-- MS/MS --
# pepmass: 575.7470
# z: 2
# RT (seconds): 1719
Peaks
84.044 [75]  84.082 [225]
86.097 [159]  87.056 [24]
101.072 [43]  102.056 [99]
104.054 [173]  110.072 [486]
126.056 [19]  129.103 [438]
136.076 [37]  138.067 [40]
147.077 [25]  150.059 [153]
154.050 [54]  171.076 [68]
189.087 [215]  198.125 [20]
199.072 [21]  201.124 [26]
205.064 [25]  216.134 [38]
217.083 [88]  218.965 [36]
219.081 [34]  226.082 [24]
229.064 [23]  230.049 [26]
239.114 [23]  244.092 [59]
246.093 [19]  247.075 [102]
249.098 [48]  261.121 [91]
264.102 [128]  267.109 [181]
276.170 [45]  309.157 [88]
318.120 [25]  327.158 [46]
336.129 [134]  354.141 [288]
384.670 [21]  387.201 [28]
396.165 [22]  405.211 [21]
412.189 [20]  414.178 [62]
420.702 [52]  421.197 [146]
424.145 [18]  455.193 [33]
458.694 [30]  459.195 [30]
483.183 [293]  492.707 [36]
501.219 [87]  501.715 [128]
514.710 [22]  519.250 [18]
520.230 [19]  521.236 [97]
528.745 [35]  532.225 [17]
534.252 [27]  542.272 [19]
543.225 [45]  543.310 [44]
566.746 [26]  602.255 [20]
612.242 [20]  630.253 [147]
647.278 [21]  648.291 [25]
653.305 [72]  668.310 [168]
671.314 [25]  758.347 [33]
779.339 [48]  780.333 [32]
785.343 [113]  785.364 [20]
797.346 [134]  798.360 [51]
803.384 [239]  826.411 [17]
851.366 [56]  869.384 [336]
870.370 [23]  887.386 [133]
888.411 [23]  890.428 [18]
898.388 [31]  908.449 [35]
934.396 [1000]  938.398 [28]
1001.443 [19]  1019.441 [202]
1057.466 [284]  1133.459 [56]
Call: SEHEFKENM
Assignment confidence: 0.99
PTMs: none
Chemical formula: C48H71N13O18S
Precursor error: +2.9 ppm
Matched intensity: 64%
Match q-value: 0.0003
Source protein: Scm-like with four MBT domains protein 1 (SFMBT1, Q9UHJ3)
Residues: 380-388
Protein's organism: Homo sapiens
Observed mass: 1149.479 Da
Peak labels:
- y1, 150.059
- y2, 264.102
- y4, 521.236
- y4^2+, 261.121
- y5, 668.310
- y6, 797.346
- y7, 934.396
- y8^2+, 532.225
- b2, 217.083
- b3, 354.141
- b4, 483.183
- b5, 630.253
- b6, 758.347
- b7, 887.386
- b8, 1001.443
- b8^2+, 501.219
- y2-H2O, 246.093
- y2-NH3, 247.075
- y6-H2O, 779.339
- y6-NH3, 780.333
- y7-H2O^2+, 458.694
- y7-NH3^2+, 459.195
- b2-H2O, 199.072
- b3-H2O, 336.129
- b5-H2O, 612.242
- b7-H2O, 869.384
- b7-NH3, 870.370
- b8-NH3^2+, 492.707
- a2, 189.087
- a5, 602.255
- parent-H2O^2+, 566.746
- int EN-H2O, 226.082
- int EH-CO, 239.114
- int EN, 244.092
- int EH-H2O, 249.098
- int EH, 267.109
- int FK, 276.170
- int EFK-H2O, 387.201
- int HEF-H2O, 396.165
- int EFK, 405.211
- int HEF, 414.178
- int EFKE, 534.252
- int HEFK, 542.272
- imm(E-H2O), 84.044
- imm(K-NH3), 84.082
- imm(N), 87.056
- imm(E), 102.056
- imm(M), 104.054
- imm(H), 110.072

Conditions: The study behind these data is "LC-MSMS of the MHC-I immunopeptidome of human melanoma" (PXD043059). Sample species: Homo sapiens. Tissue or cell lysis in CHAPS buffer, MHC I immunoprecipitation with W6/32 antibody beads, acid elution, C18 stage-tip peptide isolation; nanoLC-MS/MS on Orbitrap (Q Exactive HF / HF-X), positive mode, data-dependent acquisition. The sample: extract: MHC class I immunoprecipitated peptides. Digestion: none; peptides measured without protease treatment.